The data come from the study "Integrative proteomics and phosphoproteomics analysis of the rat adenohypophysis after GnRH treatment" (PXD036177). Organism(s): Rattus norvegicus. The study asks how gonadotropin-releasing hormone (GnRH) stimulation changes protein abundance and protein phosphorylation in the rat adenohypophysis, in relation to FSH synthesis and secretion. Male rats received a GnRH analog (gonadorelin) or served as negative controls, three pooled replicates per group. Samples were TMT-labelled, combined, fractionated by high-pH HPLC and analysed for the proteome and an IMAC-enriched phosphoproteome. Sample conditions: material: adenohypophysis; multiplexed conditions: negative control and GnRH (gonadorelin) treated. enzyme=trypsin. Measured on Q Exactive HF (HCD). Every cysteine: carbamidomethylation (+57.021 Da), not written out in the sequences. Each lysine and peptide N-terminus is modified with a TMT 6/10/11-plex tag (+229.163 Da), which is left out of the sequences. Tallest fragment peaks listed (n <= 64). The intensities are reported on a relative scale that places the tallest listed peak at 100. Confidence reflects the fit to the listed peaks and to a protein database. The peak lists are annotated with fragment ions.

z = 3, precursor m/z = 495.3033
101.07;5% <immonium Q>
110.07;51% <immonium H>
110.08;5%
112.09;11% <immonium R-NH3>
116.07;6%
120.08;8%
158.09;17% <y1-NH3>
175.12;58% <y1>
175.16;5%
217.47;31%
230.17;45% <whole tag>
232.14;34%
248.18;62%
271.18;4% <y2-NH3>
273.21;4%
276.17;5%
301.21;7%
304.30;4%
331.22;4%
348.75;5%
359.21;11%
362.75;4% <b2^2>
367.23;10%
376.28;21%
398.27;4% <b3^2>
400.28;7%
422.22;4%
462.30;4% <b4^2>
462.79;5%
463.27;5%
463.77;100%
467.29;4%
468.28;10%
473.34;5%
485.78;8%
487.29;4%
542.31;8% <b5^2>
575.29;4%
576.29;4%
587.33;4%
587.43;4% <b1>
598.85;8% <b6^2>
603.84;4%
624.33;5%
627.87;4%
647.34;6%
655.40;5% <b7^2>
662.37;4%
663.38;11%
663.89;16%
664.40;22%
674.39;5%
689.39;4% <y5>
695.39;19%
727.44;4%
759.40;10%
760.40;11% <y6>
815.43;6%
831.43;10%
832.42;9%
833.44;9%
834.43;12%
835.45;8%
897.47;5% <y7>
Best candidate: KHAQCLLR - 99%
Theoretical neutral mass: 1482.8859 Da
Intensity explained: 31%
Bonds covered: 7 of 7
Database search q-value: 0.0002
Order taken from the database: none